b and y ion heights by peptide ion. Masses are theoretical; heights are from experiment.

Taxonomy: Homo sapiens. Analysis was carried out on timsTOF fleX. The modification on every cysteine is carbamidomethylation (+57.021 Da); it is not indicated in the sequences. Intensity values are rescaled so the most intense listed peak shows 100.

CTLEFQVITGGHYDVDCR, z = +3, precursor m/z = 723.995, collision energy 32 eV
262.086,58 (b2+);
335.150,31 (y2+);
375.170,28 (b3+);
482.701,48 (y7++);
504.212,11 (b4+);
549.245,6 (y4+);
590.246,100 (y10++);
646.788,44 (y11++);
651.281,15 (b5+);
696.322,69 (y12++);
760.352,31 (y13++);
779.339,29 (b6+);
827.335,24 (y6+);
833.886,66 (y14++);
878.408,26 (b7+);
898.407,41 (y15++);
918.417,50 (b16++);
954.949,13 (y16++);
964.394,25 (y7+);
991.492,30 (b8+);
1005.473,45 (y17++);
1021.416,31 (y8+);
1078.437,36 (y9+);
1092.539,32 (b9+);
1179.485,23 (y10+);
1292.569,14 (y11+);
1391.637,21 (y12+)

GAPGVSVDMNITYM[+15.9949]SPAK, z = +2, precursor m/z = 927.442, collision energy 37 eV
568.309,37 (b7+);
712.333,66 (y6+);
813.381,100 (y7+);
926.465,28 (y8+);
928.419,43 (b10+);
1040.508,49 (y9+);
1041.503,91 (b11+);
1171.549,14 (y10+);
1472.676,17 (y13+)

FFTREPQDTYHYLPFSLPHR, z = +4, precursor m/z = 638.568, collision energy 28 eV
295.144,44 (b2+);
312.178,56 (y2+);
409.231,74 (y3+);
427.238,74 (y7++);
453.727,50 (b7++);
511.241,81 (b8++);
522.315,34 (y4+);
565.311,58 (y9++);
609.347,97 (y5+);
633.841,62 (y10++);
643.296,29 (b10++);
681.336,44 (b5+);
711.826,46 (b11++);
756.415,62 (y6+);
793.357,35 (b12++);
849.899,100 (b13++);
853.468,32 (y7+);
898.426,71 (b14++);
906.447,28 (b7+);
966.552,49 (y8+);
971.960,61 (b15++);
1015.476,63 (b16++);
1021.474,21 (b8+);
1072.018,43 (b17++);
1122.521,8 (b9+);
1129.615,27 (y9+);
1285.585,17 (b10+)

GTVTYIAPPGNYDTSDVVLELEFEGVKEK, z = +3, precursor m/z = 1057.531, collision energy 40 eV
359.193,9 (b4+);
522.256,45 (b5+);
635.340,55 (b6+);
689.383,41 (y6+);
706.377,100 (b7+);
803.430,43 (b8+);
1078.578,50 (y9+);
1184.581,35 (y21++);
1233.108,67 (y22++);
1234.610,59 (b12+);
1268.626,54 (y23++);
1325.168,42 (y24++);
1406.700,62 (y25++);
1457.224,7 (y26++)

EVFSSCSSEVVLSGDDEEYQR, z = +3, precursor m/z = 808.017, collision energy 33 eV
376.187,34 (b3+);
463.219,100 (b4+);
466.241,49 (y3+);
549.720,80 (y9++);
595.283,48 (y4+);
606.262,81 (y10++);
655.797,49 (y11++);
705.331,80 (y12++);
710.281,87 (b6+);
724.326,57 (y5+);
954.380,53 (y7+);
980.415,73 (y17++);
1011.401,54 (y8+);
1013.388,18 (b9+);
1098.433,39 (y9+);
1112.456,41 (b10+);
1211.517,25 (y10+);
1211.525,66 (b11+);
1324.609,59 (b12+)

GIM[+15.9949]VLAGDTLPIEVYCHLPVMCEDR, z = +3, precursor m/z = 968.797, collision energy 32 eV
318.148,41 (b3+);
417.217,28 (b4+);
530.301,10 (b5+);
578.766,79 (y9++);
601.338,49 (b6+);
658.359,63 (b7+);
740.312,51 (y11++);
773.386,8 (b8+);
874.434,19 (b9+);
906.381,47 (y7+);
959.436,58 (y15++);
987.518,18 (b10+);
1000.005,91 (b18++);
1066.502,42 (y17++);
1124.016,38 (y18++);
1152.526,72 (y19++);
1188.045,100 (y20++);
1244.587,79 (y21++);
1294.121,74 (y22++);
1479.618,19 (y11+)

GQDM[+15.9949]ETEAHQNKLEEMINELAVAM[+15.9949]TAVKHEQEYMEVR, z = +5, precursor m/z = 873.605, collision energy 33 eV
577.192,67 (b5+);
878.876,53 (b15++);
883.914,60 (y14++);
919.432,56 (y15++);
944.396,100 (b16++);
968.966,50 (y16++);
1004.485,39 (y17++);
1061.027,57 (y18++);
1122.481,9 (b19++);
1179.023,71 (b20++);
1214.541,61 (b21++)

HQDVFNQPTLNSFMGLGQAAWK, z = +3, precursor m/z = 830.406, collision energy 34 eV
404.229,72 (y3+);
475.266,38 (y4+);
480.220,83 (b4+);
603.325,57 (y5+);
627.289,73 (b5+);
655.322,100 (y12++);
660.346,35 (y6+);
691.328,49 (b12++);
741.331,64 (b6+);
773.430,80 (y7+);
830.452,22 (y8+);
858.894,53 (b15++);
869.390,24 (b7+);
961.492,55 (y9+);
1067.490,45 (b9+);
1108.561,49 (y10+);
1309.636,30 (y12+)

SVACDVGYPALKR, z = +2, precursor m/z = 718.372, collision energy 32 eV
584.388,100 (y5+);
804.473,91 (y7+);
903.541,76 (y8+);
1018.568,71 (y9+);
1178.599,21 (y10+)

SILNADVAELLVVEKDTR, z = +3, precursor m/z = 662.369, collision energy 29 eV
480.280,100 (y8++);
499.287,54 (b5+);
601.343,20 (y10++);
636.862,69 (y11++);
648.331,26 (y5+);
686.396,80 (y12++);
743.909,28 (y13++);
747.400,33 (y6+);
779.428,90 (y14++);
836.449,91 (y15++);
846.468,37 (y7+);
892.991,74 (y16++);
959.552,39 (y8+);
1072.636,44 (y9+);
1201.679,7 (y10+)